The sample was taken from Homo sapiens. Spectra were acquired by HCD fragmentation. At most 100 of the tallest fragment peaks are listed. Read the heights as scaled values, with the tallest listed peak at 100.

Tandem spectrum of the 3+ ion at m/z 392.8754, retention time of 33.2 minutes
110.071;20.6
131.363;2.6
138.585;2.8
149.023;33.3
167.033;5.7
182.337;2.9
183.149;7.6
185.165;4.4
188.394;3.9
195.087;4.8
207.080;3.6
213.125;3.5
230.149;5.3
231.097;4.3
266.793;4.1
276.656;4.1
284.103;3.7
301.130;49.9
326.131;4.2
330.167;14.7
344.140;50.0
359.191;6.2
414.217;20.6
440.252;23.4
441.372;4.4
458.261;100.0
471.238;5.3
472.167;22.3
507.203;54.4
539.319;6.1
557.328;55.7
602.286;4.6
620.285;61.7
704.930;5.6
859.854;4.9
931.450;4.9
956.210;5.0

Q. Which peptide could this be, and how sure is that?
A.
1) KTEVVIYHGM [99%]

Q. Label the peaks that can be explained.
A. 110.071 = immonium H | 195.087 = int(HG) | 207.080 = y2 | 213.125 = b2-NH3 | 230.149 = b2 | 231.097 = int(TE) | 301.130 = int(YH) | 330.167 = int(TEV) | 344.140 = y3 | 359.191 = b3 | 440.252 = b4-H2O | 458.261 = b4 | 471.238 = int(IYHG) | 507.203 = y4 | 539.319 = b5-H2O | 557.328 = b5 | 620.285 = y5

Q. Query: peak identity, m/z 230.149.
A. Ion b2 is the peak at m/z 230.149: the first 2 residues (KT), charge 1+.

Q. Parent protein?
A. Chromodomain-helicase-DNA-binding protein 1-like (CHD1L, Q86WJ1), residues 273 to 282.